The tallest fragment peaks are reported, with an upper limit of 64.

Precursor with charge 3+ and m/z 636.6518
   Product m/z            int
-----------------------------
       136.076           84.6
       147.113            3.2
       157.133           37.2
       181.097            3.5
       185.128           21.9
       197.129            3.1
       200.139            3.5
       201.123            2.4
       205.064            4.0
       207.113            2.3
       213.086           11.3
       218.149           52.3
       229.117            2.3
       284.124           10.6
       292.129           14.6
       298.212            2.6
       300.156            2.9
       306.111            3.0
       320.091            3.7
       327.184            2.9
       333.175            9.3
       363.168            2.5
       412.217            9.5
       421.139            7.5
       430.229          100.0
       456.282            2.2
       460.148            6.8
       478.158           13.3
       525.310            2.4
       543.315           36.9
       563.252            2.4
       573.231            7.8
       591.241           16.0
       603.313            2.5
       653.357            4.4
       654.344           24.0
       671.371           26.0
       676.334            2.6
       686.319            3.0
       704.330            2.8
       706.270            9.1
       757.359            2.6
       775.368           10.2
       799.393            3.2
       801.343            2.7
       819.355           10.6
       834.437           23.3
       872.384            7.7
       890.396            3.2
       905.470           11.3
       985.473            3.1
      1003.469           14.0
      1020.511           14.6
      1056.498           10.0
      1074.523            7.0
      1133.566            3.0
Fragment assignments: y(1) (147.113), y(2) (218.149), y(3) (333.175), y(4) (430.229), y(5) (543.315), y(6) (671.371), y(7) (834.437), y(8) (905.470), y(9) (1020.511), y(10) (1133.566), b(2) (185.128), b(3) (298.212), b(5) (456.282), b(6) (603.313), b(8) (775.368), b(10) (1003.469), b(11) (1074.523), y(2)-H2O (200.139), y(2)-NH3 (201.123), y(4)-H2O (412.217), y(5)-H2O (525.310), y(6)-H2O (653.357), y(6)-NH3 (654.344), y(6)-H2O++ (327.184), b(8)-H2O (757.359), b(10)-H2O (985.473), b(11)-H2O (1056.498), a(2) (157.133), int. M[Oxidation]G (205.064), int. PD (213.086), int. DI (229.117), int. PDA (284.124), int. YQ (292.129), int. IDA (300.156), int. GTM[Oxidation] (306.111), int. M[Oxidation]GD (320.091), int. AYQ (363.168), int. TM[Oxidation]GD (421.139), Imm-Y (136.076)
Best hit: AIIGTM[Oxidation]GDIDAYQLPDAK
P(correct): 99%
Modifications: oxidation on M6
Chemical formula: C83H134N20O29S
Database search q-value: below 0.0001
Source protein: Peptidase M16C associated domain-containing protein (CHLRE_01g020918v5, A0A2K3E651)
Neutral mass: 1906.934 Da
Order not fixed by the main ion series: A1-I2, G4-T5, G7-D8

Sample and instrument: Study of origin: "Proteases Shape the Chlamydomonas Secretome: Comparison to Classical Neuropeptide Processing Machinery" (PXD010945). Sampled organism(s): Chlamydomonas reinhardtii. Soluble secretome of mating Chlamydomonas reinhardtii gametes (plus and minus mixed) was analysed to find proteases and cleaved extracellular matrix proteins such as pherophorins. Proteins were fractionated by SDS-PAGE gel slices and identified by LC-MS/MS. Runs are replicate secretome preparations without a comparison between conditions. Digested with trypsin. Measurements were performed with Orbitrap Fusion as the instrument.